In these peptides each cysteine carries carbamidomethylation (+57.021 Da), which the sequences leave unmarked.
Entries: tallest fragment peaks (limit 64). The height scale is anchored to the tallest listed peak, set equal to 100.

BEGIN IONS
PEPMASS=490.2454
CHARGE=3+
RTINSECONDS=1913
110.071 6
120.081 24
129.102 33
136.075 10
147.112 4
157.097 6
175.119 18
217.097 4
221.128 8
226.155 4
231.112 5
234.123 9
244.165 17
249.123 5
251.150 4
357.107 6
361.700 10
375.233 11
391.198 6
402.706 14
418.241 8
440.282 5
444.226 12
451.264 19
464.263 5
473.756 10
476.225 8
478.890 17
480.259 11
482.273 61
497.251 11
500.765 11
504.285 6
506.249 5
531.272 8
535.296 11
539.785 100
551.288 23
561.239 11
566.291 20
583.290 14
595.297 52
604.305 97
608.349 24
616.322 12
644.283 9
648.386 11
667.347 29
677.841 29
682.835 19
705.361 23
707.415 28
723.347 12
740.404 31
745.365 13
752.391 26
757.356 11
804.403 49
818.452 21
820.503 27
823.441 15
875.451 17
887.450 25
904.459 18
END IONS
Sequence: NFEDQIRDIYR
ID confidence: confident
Other candidates: none found
Modifications: none | Calculated monoisotopic mass: 1467.7106 Da | Mass error: +2.5 ppm | Intensity explained: 44% | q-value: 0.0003 | Protein: RNA helicase (PPAR00522_LOCUS17444, A0A7S0VFM7) | Protein positions: 182-192
Matched peaks:
120.081 → imm(F)
136.075 → imm(Y)
175.119 → y1+
234.123 → a2+
361.700 → y5++
418.241 → y6++
451.264 → y3+
473.756 → y7-NH3++
482.273 → y7++
531.272 → y8-NH3++
539.785 → y8++
566.291 → y4+
595.297 → y9-H2O++
604.305 → y9++
677.841 → y10++
705.361 → y5-NH3+
818.452 → y6-NH3+

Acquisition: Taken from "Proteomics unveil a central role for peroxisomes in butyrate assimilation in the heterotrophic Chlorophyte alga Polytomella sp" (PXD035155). The sample analysed here came from Polytomella sp. SAG 198.80. The sample: strain: SAG 198.80; material: cells; medium: HBP medium with butyrate (1 gC/L); time: exponential growth phase. Peptides were generated by digestion with trypsin. Spectrometer: Q Exactive HF.